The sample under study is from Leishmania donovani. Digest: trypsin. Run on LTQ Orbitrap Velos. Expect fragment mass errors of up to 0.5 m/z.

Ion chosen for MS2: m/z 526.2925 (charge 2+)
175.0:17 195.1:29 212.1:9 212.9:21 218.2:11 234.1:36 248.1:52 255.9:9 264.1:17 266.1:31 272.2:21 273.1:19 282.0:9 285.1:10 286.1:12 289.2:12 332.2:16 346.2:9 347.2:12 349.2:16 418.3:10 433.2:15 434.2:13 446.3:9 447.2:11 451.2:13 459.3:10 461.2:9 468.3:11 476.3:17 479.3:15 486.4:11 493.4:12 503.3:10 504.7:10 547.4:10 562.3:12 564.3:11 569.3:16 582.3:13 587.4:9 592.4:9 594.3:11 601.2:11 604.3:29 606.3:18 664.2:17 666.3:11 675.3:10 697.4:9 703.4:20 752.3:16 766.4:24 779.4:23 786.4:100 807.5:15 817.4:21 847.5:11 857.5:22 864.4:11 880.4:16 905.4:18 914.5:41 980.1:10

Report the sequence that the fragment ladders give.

Precursor m/z = 526.2925, charge = 2+, neutral mass = 1050.570 Da.

The y series goes from the C-terminus, and its starting value is water plus a proton (19.018):
y2 218.2: +199.2 = a gap (could be A + K/Q, in either order)
y3 349.2: +131.0 = M
y(n) 786.4: +437.2 = residues not identified by this step
y(n) 857.5: +71.1 = A
y(n) 914.5: +57.0 = G
Whole peptide (MH+) minus the last y ion: 137.1 = H

Starting from a proton (1.007), the b series reads from the N-terminus:
b2 195.1: +194.1 = a gap (could be G + H, or P + P, in either order)
b3 266.1: +71.0 = A
b5 476.3: +210.2 = a gap (could be L/I + P, in either order)
b7 703.4: +227.1 = a gap (could be A + R, or K/Q + V, or L/I + N, in either order)
b9 905.4: +202.0 = a gap (could be A + M, or D + S, or T + T, in either order)
From the end of the b ladder to the whole peptide (MH+, less water): 128.2 = K/Q

b 905.4 plus y 218.2 differs from the neutral mass plus two protons by 71.0 = A

Result: HGA{210.2}{227.1}MA(K/Q), incomplete where a mass is shown.

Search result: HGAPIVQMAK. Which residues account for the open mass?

PI accounts for the 210.2 gap (calc. 210.137).
VQ accounts for the 227.1 gap (calc. 227.127).
The peptide's calculated mass is 1050.564 Da.

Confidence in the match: 99%
Peak labels: y2 = 218.2, y3 = 349.2, y7 = 786.4, y8 = 857.5, y9 = 914.5, b2 = 195.1, b3 = 266.1, b5 = 476.3, b7 = 703.4, b9 = 905.4, y3-NH3 = 332.2, y4-H2O = 459.3, b3-H2O = 248.1, b8-NH3 = 817.4